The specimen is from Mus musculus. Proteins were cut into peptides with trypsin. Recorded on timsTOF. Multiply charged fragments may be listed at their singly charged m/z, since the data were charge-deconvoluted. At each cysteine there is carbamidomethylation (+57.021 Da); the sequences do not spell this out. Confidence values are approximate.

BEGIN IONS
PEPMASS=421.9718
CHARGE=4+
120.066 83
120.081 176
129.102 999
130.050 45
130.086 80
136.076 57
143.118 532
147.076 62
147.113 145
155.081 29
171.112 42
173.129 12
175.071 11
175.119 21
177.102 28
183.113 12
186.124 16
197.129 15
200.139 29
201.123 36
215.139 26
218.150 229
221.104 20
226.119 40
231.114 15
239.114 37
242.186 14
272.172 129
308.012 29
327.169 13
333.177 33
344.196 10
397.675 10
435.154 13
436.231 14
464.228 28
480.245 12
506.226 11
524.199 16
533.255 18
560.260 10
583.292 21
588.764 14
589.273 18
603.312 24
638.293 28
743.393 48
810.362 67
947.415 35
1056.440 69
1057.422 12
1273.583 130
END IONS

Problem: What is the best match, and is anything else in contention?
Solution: GIIKPGATHSNEFDAK [99%]

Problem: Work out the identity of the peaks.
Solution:
- 147.113: y1
- 218.150: y2
- 333.177: y3
- 480.245: y4
- 810.362: y7
- 947.415: y8
- 560.260: y10++
- 588.764: y11++
- 1273.583: y12
- 171.112: b2
- 603.312: b12++
- 129.102: y1-H2O
- 130.086: y1-NH3
- 200.139: y2-H2O
- 201.123: y2-NH3
- 143.118: a2
- 155.081: PG internal
- 221.104: TH-H2O internal
- 226.119: PGA internal
- 239.114: TH internal
- 242.186: IK internal
- 327.169: PGAT internal
- 464.228: PGATH internal
- 120.081: imm F